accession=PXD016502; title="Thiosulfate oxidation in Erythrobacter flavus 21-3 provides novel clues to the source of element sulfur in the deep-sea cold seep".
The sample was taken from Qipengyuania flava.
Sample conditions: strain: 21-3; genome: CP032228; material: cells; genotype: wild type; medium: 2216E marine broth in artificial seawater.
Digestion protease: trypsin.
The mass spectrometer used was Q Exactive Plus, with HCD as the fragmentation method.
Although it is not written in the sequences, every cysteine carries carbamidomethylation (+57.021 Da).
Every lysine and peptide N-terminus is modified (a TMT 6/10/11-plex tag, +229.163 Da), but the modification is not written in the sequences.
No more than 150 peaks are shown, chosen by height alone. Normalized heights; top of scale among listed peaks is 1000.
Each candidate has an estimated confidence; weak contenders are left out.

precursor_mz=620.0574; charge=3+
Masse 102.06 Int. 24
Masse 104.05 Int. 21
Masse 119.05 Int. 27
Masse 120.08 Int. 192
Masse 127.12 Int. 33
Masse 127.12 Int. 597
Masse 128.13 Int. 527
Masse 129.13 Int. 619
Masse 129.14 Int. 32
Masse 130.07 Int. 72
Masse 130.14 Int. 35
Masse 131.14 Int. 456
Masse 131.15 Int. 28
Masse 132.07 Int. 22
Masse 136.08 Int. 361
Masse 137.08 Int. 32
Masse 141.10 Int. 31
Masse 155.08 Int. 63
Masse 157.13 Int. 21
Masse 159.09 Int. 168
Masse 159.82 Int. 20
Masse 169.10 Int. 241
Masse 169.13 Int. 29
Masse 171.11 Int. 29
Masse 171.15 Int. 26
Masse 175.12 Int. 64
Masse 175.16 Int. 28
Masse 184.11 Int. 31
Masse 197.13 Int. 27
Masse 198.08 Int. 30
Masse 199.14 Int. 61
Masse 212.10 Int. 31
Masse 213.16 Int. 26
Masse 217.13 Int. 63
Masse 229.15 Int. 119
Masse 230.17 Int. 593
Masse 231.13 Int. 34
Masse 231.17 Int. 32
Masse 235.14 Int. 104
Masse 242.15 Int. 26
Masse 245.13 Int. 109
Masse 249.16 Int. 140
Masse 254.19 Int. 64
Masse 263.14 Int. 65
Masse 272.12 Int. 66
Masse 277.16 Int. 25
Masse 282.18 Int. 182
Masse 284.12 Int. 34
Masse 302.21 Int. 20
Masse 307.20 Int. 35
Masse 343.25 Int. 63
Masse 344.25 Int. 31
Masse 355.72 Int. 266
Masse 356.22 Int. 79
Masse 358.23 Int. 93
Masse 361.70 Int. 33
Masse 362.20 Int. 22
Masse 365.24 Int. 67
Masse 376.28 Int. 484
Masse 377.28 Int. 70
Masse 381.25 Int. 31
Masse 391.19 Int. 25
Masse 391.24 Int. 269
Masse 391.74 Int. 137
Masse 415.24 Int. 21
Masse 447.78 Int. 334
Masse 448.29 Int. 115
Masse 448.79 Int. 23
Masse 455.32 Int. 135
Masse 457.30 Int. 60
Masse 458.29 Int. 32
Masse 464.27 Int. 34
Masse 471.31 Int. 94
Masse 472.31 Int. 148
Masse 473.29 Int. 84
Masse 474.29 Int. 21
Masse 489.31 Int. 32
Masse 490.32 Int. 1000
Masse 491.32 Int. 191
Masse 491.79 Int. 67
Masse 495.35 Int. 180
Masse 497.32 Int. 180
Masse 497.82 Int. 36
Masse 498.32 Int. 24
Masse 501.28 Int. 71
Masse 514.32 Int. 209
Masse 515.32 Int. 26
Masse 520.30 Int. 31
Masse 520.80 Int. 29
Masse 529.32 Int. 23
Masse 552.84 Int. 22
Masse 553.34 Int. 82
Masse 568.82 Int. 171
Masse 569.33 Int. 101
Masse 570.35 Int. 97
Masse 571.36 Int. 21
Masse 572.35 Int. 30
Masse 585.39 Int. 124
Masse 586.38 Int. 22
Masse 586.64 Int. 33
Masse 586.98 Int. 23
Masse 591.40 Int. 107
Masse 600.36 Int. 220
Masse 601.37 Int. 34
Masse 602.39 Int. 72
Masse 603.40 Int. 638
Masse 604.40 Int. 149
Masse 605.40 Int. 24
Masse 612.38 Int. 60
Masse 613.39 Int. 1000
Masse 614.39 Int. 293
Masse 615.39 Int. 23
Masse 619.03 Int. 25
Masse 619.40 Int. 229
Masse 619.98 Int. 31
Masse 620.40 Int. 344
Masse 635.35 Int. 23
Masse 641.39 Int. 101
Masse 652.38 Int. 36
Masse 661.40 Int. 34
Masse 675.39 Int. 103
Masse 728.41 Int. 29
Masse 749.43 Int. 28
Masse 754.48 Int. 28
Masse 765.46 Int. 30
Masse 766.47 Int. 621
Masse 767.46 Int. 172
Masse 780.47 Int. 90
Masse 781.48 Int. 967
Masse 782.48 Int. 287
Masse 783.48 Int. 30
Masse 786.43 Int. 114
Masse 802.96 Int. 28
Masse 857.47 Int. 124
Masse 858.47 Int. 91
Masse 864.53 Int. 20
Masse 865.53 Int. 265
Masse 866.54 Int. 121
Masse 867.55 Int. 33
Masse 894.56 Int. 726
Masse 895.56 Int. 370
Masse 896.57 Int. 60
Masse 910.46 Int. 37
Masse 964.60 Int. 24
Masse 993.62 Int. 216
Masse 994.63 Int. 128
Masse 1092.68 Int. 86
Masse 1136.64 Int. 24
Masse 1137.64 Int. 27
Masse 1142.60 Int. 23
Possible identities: {"QVGVPALVVYLNK": "99%"}
Calculated monoisotopic mass: 1857.1494 Da | Share of listed intensity explained: 65% | Measured neutral mass: 1857.150 Da
Annotation:
- reporter ion, 127.12
- reporter ion, 128.13
- reporter ion, 129.13
- reporter ion, 129.14
- reporter ion, 130.14
- reporter ion, 131.14
- reporter ion, 131.15
- imm Y, 136.08
- imm Y M+1, 137.08
- int PA-CO, 141.10
- int PA, 169.10
- int VP-CO, 169.13
- int VV-CO, 171.15
- int VP, 197.13
- int VV, 199.14
- int LV, 213.16
- tag ion, 230.17
- tag ion M+1, 231.17
- int VY-CO, 235.14
- int YL-CO, 249.16
- int VY, 263.14
- int YL, 277.16
- int PAL, 282.18
- y3++, 302.21
- b1, 358.23
- y1, 376.28
- y1 M+1, 377.28
- int VPAL, 381.25
- int YLN, 391.19
- b2, 457.30
- y2-NH3, 473.29
- y2, 490.32
- y2 M+1, 491.32
- b3, 514.32
- b3 M+1, 515.32
- y3-H2O, 585.39
- y3, 603.40
- y3 M+1, 604.40
- y3 M+2, 605.40
- b4, 613.39
- b4 M+1, 614.39
- b4 M+2, 615.39
- y4, 766.47
- y4 M+1, 767.46
- b6, 781.48
- b6 M+1, 782.48
- b6 M+2, 783.48
- y5, 865.53
- y5 M+1, 866.54
- y5 M+2, 867.55
- b7, 894.56
- b7 M+1, 895.56
- b7 M+2, 896.57
- y6, 964.60
- b8, 993.62
- b8 M+1, 994.63